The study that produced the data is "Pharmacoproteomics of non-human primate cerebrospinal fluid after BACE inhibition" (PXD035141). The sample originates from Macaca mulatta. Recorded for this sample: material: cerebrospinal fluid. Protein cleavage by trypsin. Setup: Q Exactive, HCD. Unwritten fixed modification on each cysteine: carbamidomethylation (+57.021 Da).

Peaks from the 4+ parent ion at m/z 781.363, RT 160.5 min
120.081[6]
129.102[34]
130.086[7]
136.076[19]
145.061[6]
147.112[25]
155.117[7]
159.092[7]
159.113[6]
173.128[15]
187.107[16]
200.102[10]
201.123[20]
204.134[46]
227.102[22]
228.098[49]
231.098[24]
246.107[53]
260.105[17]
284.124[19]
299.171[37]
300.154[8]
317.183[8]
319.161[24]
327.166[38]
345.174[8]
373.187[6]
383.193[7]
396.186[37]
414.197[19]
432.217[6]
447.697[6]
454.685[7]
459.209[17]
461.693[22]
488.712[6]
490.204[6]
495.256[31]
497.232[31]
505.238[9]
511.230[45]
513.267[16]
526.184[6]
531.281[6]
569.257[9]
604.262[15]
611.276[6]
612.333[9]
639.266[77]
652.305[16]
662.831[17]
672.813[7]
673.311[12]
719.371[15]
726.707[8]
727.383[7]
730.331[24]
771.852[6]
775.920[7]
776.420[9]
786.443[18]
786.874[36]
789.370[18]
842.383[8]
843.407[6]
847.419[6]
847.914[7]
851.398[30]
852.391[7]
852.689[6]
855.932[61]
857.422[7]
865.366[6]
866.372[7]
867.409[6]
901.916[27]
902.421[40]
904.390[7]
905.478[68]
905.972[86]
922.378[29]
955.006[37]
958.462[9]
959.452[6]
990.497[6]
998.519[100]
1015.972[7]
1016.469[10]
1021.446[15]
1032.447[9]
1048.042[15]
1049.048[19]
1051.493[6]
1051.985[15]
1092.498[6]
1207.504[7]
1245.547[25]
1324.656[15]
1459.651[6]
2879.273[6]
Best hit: NCHNLPEGVADLTEIDVNVQDHFWDGK, 99%
Calculated monoisotopic mass: 3121.4200 Da; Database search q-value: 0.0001; Residues the ladder does not order: N1-N4, P6-E7, N18-V19
Peak labels: 147.112 y1, 204.134 y2, 319.161 y3, 505.238 y4, 652.305 y5, 789.370 y6, 904.390 y7, 1032.447 y8, 1245.547 y10, 672.813 y11(2+), 1459.651 y12, 730.331 y12(2+), 786.874 y13(2+), 851.398 y14(2+), 901.916 y15(2+), 958.462 y16(2+), 1015.972 y17(2+), 1051.493 y18(2+), 526.184 b4, 639.266 b5, 865.366 b7, 922.378 b8, 461.693 b8(2+), 1021.446 b9, 511.230 b9(2+), 1092.498 b10, 1207.504 b11, 604.262 b11(2+), 129.102 y1-H2O, 130.086 y1-NH3, 187.107 y2-NH3, 842.383 y14-H2O(2+), 284.124 int(PEG), 300.154 int(ADL), 383.193 int(PEGV), 459.209 int(DLTE), 569.257 int(PEGVAD), 120.081 Imm-F, 159.092 Imm-W, 902.421 y15(2+) M+1, 1016.469 y17(2+) M+1